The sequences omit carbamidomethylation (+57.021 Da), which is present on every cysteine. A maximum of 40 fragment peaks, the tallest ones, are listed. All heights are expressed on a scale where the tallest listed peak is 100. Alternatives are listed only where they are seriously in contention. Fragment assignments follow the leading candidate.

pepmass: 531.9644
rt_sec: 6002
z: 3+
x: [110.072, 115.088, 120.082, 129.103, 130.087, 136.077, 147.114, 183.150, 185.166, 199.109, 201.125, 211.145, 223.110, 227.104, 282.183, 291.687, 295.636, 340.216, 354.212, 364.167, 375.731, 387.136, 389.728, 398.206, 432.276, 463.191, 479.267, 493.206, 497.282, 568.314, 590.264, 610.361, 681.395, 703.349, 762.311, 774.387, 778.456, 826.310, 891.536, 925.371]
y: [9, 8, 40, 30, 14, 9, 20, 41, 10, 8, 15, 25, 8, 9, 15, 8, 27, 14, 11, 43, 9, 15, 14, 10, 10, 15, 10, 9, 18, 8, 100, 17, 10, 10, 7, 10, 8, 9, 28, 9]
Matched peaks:
129.103 y1-H2O
130.087 y1-NH3
147.114 y1
183.150 internal-IP-CO
199.109 internal-PQ[+0.9840]-CO
211.145 internal-IP
227.104 internal-PQ[+0.9840]
282.183 internal-PLA
295.636 y5^2
354.212 b7^2
364.167 y3
387.136 internal-PQ[+0.9840]C
398.206 b4
479.267 b5-H2O
493.206 y4
590.264 y5
610.361 b6
703.349 y6
774.387 y7
891.536 b9
Candidate peptides:
- PGDKVIPLAIPQ[+0.9840]CGK: almost certain, 99%
Modified residues: deamidation on Q12
Molecular formula: C71H120N18O21S
Error: +7.4 ppm
From protein: Alcohol dehydrogenase 1A (ADH1A, P07327)
Position in protein: 86-100
Species: Homo sapiens
Neutral mass: 1592.871 Da

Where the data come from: The sample was obtained from Homo sapiens. Sample details: method: Q Exactive, LC-MS/MS. Enzyme used for proteolysis: trypsin. How were the ions fragmented? By HCD.